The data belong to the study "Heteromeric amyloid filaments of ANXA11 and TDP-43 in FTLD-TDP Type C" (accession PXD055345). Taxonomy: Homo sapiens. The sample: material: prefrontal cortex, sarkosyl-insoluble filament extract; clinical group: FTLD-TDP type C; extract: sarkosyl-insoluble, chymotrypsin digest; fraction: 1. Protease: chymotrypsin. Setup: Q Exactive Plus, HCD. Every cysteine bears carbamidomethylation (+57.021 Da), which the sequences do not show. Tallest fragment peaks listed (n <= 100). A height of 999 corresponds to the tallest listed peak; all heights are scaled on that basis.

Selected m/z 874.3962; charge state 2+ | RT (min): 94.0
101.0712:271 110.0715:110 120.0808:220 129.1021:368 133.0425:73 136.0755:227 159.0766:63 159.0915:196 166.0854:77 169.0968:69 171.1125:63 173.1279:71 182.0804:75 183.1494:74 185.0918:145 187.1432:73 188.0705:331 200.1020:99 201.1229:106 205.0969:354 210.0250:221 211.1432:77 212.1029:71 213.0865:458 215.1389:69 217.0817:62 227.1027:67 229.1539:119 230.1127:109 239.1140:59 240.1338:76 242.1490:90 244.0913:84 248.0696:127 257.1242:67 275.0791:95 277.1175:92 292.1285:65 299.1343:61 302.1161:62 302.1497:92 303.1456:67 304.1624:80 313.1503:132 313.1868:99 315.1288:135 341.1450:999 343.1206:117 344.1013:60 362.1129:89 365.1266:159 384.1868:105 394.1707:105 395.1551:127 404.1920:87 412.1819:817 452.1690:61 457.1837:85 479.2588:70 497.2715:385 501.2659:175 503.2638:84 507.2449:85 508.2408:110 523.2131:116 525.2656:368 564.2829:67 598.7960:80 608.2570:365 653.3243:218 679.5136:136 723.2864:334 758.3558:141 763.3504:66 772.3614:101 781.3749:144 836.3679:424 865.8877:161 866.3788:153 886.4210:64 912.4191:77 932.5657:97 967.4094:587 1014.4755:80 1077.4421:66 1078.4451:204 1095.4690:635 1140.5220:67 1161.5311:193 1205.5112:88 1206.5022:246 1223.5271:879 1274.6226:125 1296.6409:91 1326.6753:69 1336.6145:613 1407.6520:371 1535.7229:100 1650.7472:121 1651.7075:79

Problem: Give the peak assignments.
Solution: 205.0969: y1, 365.1266: y2, 608.2570: y4, 723.2864: y5, 836.3679: y6, 967.4094: y7, 1095.4690: y8, 1223.5271: y9, 1336.6145: y10, 1407.6520: y11, 1535.7229: y12, 1650.7472: y13, 213.0865: b2, 341.1450: b3, 412.1819: b4, 525.2656: b5, 653.3243: b6, 781.3749: b7, 912.4191: b8, 1140.5220: b10, 1296.6409: b11, 772.3614: b13++, 1078.4451: y8-NH3, 1205.5112: y9-H2O, 1206.5022: y9-NH3, 394.1707: b4-H2O, 395.1551: b4-NH3, 508.2408: b5-NH3, 763.3504: b13-H2O++, 185.0918: a2, 313.1503: a3, 384.1868: a4, 497.2715: a5, 865.8877: p-NH3++, 200.1020: int. QA, 242.1490: int. LQ, 244.0913: int. DQ, 248.0696: int. SC, 257.1242: int. QQ, 313.1868: int. QAL, 315.1288: int. DQA, 101.0712: imm Q, 133.0425: imm C(cam), 159.0915: imm W

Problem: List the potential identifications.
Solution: PDQALQQMLDRSCW
P(correct): 0.99
Alternative assignments: -

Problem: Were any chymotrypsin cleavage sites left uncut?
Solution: The chain stayed uncut after L5 and L9, which makes 2.